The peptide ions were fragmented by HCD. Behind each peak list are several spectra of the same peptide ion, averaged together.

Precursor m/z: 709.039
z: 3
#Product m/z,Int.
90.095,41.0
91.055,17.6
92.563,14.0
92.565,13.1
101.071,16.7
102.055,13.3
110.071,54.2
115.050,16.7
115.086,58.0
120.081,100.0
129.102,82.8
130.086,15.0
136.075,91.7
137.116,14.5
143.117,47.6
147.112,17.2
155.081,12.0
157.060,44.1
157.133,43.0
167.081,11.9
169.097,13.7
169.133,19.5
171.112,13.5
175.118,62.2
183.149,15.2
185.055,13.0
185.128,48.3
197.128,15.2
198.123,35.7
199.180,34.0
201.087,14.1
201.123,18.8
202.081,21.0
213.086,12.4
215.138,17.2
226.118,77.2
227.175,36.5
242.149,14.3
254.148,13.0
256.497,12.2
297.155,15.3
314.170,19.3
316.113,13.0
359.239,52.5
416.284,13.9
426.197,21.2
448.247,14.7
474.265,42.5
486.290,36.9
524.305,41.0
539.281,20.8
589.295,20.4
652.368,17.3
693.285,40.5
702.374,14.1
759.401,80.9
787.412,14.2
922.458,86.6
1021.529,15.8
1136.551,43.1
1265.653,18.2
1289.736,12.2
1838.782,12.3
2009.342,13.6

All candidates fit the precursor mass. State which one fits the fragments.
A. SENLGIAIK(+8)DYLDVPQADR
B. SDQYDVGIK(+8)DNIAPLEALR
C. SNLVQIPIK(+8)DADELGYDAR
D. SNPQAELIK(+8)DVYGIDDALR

D
Matches (b and y ions) = 1 for A, 2 for B, 2 for C and 10 for D.

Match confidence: confident
Annotated peaks:
mz,ion
101.07,immonium Q
102.06,immonium E
136.08,immonium Y
175.12,y1
185.06,b2-NH3
202.08,b2
297.16,PQA internal
314.17,AEL internal
359.24,y3
426.20,PQAE internal
474.27,y4
539.28,PQAEL internal
589.30,y5
652.37,PQAELI internal
702.37,y6
759.40,y7
922.46,y8
1021.53,y9
1136.55,y10